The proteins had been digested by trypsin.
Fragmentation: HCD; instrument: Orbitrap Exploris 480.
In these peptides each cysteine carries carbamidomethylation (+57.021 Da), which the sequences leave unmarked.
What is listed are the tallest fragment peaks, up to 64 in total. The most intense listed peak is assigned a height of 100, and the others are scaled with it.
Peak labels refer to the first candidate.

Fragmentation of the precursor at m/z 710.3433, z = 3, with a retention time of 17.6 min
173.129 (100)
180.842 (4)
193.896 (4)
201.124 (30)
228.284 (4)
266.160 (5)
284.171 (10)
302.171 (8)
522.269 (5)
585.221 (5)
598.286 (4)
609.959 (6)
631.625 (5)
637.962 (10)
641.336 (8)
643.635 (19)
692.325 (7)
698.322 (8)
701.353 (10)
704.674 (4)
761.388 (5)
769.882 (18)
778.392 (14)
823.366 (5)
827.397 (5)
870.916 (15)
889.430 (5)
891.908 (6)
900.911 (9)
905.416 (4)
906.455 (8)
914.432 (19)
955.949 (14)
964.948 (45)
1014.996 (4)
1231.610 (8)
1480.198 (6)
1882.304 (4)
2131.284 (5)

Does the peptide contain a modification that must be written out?
Modifications to report: none.

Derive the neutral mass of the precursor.
First m/z − 1.00728, then × 3: 2128.008 Da.

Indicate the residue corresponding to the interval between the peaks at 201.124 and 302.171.
The two peaks differ by 101.047; this matches threonine (T), residue mass 101.048.

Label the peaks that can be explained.
173.129 → a2
201.124 → b2
266.160 → y2-H2O
284.171 → y2
302.171 → b3
522.269 → y8 2+
609.959 → y16 3+
641.336 → y5
643.635 → y17 3+
701.353 → y12 2+
704.674 → parent-NH3 3+
769.882 → y13 2+
778.392 → y6
827.397 → y14 2+
870.916 → y15 2+
889.430 → y7-NH3
905.416 → y16-H2O 2+
906.455 → y7
914.432 → y16 2+
955.949 → y17-H2O 2+
964.948 → y17 2+
1231.610 → y10

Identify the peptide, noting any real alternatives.
TVTSSDHGITSHQHTQQHK
Est. probability: 99%
Lower-ranked matches: n/a